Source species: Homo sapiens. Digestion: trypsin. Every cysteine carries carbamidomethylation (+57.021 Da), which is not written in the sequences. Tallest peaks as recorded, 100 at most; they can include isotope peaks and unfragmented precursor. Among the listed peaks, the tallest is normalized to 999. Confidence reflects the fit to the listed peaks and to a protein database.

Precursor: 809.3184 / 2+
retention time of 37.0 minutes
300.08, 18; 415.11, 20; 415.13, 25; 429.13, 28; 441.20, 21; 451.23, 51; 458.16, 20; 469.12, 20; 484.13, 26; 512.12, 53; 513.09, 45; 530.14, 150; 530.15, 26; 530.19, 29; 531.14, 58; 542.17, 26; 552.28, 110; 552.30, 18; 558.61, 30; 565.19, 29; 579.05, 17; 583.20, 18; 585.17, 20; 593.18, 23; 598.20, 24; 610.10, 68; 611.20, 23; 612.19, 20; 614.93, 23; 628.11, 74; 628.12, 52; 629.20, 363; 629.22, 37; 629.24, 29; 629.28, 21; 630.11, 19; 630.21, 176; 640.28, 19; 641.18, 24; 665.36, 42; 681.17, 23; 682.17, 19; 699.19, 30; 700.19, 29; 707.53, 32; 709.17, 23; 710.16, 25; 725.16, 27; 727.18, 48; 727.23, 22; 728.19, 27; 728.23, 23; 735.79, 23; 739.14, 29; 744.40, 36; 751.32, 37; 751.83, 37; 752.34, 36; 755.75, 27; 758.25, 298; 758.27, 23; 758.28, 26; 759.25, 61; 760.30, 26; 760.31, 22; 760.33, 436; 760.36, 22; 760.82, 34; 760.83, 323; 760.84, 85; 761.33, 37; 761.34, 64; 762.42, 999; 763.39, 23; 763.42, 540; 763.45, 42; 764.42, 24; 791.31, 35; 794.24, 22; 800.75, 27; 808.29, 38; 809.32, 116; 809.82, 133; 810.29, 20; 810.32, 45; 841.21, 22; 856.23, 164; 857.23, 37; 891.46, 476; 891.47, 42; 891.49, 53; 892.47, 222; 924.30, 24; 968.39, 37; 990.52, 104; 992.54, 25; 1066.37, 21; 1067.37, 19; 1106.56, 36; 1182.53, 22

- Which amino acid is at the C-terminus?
  That is arginine (R).

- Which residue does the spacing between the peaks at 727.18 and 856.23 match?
  With a residue mass of 129.04, glutamate (E) matches the gap of 129.05.

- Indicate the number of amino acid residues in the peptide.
  It has 13 residues.

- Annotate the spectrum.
  - b3-98, 300.08
- b4-98, 415.11
- internal-DVEP, 441.20
- y3, 451.23
- b4, 513.09
- b5-98, 530.14
- y4, 552.28
- b5-18, 610.10
- b5, 628.11
- b6-98, 629.20
- y5, 665.36
- a6, 699.19
- b6-18, 709.17
- b6, 727.18
- b6 isotope, 728.19
- y6-18, 744.40
- b7-98, 758.25
- b7-98 isotope, 759.25
- p-98^2, 760.33
- p-98^2 isotope, 760.83
- p-98^2 2nd isotope, 761.33
- y6, 762.42
- y6 isotope, 763.42
- y6 2nd isotope, 764.42
- p^2, 809.32
- p^2 isotope, 809.82
- p^2 2nd isotope, 810.32
- b7, 856.23
- b7 isotope, 857.23
- y7, 891.46
- y7 isotope, 892.47
- b9-98, 968.39
- y8, 990.52
- b9, 1066.37
- b9 isotope, 1067.37

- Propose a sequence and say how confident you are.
  DS(ph)DDDVEPITEFR
Chance of being right: 99%

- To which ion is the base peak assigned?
  The identity of the m/z 762.42 peak is y6: the last 6 residues (PITEFR), charge 1+.